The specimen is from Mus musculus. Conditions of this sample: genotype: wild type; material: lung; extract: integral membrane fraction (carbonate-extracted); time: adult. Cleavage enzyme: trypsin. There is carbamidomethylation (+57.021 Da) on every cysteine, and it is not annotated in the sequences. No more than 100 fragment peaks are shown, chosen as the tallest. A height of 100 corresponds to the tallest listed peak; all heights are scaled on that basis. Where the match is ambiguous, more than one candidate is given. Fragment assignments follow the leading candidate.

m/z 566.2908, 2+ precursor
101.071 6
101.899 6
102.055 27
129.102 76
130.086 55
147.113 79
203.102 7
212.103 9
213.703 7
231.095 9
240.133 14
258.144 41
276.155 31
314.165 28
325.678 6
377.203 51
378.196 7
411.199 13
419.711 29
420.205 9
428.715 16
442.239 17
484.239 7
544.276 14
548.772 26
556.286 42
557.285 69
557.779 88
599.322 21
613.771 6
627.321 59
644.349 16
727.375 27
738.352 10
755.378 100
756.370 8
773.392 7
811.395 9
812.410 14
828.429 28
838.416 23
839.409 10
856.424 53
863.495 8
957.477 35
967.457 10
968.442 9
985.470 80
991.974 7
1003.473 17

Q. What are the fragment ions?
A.
m/z 147.113: y_1 +K
m/z 276.155: y_2 +E
m/z 377.203: y_3 +T
m/z 442.239: b_4
m/z 556.286: b_5 +N
m/z 627.321: b_6 +A
m/z 314.165: b_6++
m/z 755.378: b_7 +Q
m/z 378.196: b_7++
m/z 856.424: b_8 +T
m/z 428.715: b_8++
m/z 985.470: b_9 +E
m/z 129.102: y_1-H2O
m/z 130.086: y_1-NH3
m/z 258.144: y_2-H2O
m/z 957.477: y_9-H2O
m/z 738.352: b_7-NH3
m/z 838.416: b_8-H2O
m/z 839.409: b_8-NH3
m/z 419.711: b_8-H2O++
m/z 420.205: b_8-NH3++
m/z 967.457: b_9-H2O
m/z 968.442: b_9-NH3
m/z 484.239: b_9-H2O++
m/z 599.322: a_6
m/z 828.429: a_8
m/z 557.285: p-H2O++
m/z 557.779: p-NH3++
m/z 203.102: internal TE-CO
m/z 231.095: internal TE
m/z 101.071: imm Q
m/z 102.055: imm E

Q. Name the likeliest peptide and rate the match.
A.
- RVGENAQTEK: secure, 99%

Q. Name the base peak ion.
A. What appears at m/z 755.378 is b_7, namely the first 7 residues (RVGENAQ), charge 1+.

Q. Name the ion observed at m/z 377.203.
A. The m/z 377.203 peak is y_3, meaning the last 3 residues (TEK), charge 1+.

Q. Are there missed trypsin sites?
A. Missed cleavages: 1; C-terminal to R1.